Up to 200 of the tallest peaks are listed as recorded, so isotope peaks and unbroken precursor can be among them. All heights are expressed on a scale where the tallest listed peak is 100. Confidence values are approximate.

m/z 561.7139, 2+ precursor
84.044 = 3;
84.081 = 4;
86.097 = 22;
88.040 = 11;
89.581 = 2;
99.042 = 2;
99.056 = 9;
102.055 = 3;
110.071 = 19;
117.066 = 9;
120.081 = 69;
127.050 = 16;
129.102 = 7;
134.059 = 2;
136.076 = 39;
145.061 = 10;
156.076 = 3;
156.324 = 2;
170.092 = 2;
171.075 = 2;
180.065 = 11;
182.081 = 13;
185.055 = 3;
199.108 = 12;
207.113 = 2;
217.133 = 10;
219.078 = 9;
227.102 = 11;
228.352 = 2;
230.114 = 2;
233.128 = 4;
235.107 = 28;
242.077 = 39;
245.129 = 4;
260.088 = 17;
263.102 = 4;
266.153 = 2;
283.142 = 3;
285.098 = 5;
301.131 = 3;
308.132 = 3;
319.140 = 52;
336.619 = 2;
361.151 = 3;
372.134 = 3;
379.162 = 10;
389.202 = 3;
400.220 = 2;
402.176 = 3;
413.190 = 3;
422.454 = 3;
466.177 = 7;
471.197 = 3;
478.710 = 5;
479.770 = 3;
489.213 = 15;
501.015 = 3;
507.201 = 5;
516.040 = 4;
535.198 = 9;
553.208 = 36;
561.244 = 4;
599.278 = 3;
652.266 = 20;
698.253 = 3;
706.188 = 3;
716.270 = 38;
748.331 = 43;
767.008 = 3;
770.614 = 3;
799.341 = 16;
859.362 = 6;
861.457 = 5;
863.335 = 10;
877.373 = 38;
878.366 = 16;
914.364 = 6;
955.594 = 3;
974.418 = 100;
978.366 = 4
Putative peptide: GSDFYSM[Oxidation]HY
Reliability: very strong, 99%
Elemental formula: C50H63N11O17S
Error: +0.7 ppm
Share of listed intensity explained: 52%
Bond coverage: 7 of 8
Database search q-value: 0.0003
Protein: Archaemetzincin-2 (AMZ2, Q86W34)
Protein's organism: Homo sapiens
Precursor neutral mass: 1121.413 Da
Fragment ions: 88.040 imm. D; 110.071 imm. H; 117.066 a2; 120.081 imm. F; 127.050 b2-H2O; 136.076 imm. Y; 145.061 b2; 182.081 y1; 235.107 int. DF-CO; 242.077 b3-H2O; 260.088 b3; 263.102 int. DF; 301.131 y2-H2O; 319.140 y2; 372.134 int. SM[Oxidation]H; 402.176 y3-CH4SO; 466.177 y3; 489.213 y4-CH4SO; 535.198 y4-H2O; 553.208 y4; 698.253 y5-H2O; 716.270 y5; 799.341 y6-CH4SO; 863.335 y6; 914.364 y7-CH4SO; 978.366 y7

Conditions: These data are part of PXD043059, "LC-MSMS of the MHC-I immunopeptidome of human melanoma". The analysed material came from Homo sapiens. Keep in mind that nobody digested this sample with a protease before measuring it. Acquired on orbitrap.